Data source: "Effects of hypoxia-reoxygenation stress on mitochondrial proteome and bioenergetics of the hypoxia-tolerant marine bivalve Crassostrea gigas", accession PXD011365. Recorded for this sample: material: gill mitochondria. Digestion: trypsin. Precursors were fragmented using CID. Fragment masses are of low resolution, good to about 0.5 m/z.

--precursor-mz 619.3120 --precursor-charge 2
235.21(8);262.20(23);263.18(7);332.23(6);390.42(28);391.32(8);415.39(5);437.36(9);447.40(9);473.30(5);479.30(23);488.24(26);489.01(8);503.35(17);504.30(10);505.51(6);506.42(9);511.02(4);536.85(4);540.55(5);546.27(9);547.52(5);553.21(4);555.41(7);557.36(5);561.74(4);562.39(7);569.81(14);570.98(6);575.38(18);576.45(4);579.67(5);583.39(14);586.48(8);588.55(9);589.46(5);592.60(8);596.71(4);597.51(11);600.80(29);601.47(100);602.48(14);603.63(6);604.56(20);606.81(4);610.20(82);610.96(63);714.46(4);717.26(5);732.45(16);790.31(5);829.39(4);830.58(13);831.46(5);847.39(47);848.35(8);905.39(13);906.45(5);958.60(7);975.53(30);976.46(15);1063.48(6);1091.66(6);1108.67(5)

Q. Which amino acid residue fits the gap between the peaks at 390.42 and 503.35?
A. The spacing comes out at 112.93. That corresponds to leucine or isoleucine (L/I), residue mass 113.08.

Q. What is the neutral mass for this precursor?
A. The m/z less the proton mass (1.00728), all multiplied by 2, is 1236.609 Da.

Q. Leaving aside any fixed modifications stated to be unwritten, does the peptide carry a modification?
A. The answer is no.

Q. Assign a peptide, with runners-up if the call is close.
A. VYQDQTLQSR
Probability: 99%

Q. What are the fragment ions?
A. 235.21 [a2]; 262.20 [y2]; 390.42 [y3]; 479.30 [y8-H2O 2+]; 488.24 [b4-H2O]; 503.35 [y4]; 506.42 [b4]; 569.81 [y9 2+]; 586.48 [y5-H2O]; 604.56 [y5]; 610.20 [p-H2O 2+]; 714.46 [y6-H2O]; 717.26 [b6-H2O]; 732.45 [y6]; 829.39 [y7-H2O]; 830.58 [b7-H2O or y7-NH3]; 847.39 [y7]; 975.53 [y8]; 1063.48 [b9]